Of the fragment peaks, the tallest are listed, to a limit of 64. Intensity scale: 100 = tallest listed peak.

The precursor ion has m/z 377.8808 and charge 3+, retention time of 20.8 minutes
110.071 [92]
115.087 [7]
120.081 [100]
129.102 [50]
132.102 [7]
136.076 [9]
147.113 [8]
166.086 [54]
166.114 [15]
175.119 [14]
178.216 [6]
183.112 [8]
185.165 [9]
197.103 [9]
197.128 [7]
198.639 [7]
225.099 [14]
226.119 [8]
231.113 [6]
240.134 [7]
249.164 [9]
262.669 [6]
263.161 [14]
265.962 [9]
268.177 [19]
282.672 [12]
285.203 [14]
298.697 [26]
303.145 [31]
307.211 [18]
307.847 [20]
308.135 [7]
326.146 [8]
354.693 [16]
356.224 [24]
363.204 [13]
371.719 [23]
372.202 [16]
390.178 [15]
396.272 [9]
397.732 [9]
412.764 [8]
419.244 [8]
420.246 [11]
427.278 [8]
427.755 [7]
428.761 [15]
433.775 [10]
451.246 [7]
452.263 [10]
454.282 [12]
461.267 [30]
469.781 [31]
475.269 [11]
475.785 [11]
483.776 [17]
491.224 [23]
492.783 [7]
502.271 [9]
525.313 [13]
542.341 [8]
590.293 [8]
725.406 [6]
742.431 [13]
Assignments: 166.086 is y1; 303.145 is y2; 390.178 is y3; 491.224 is y4; 590.293 is y5; 502.271 is y8(2+); 285.203 is b2; 542.341 is b4; 483.776 is b8(2+); 268.177 is b2-NH3; 396.272 is b3-NH3; 198.639 is b3-NH3(2+); 525.313 is b4-NH3; 262.669 is b4-H2O(2+); 263.161 is b4-NH3(2+); 475.269 is b8-NH3(2+); 372.202 is parent-NH3(3+); 197.103 is SH-CO internal; 225.099 is SH internal; 308.135 is TSH-H2O internal; 326.146 is TSH internal; 110.071 is imm. H; 120.081 is imm. F
Peptide: KRKEVTSHF, 99%
Formula: C50H82N16O14 | Theoretical neutral mass: 1130.6196 Da | Error: +0.8 ppm | Intensity explained: 49% | Backbone bonds with an ion: 7 of 8 | Protein match: Alpha-taxilin (TXLNA, P40222) | Position in protein: 269-277 | Neutral mass: 1130.621 Da | Stretches of unproven order: K3-E4

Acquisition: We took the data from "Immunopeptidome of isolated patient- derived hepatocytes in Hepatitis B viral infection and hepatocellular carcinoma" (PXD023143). Sample source (organism): Homo sapiens. Sample details: extract: HLA-I bound peptides (immunoprecipitation). Digestion protocol: none (no protease). Fragmentation: HCD; instrument: Orbitrap Fusion Lumos.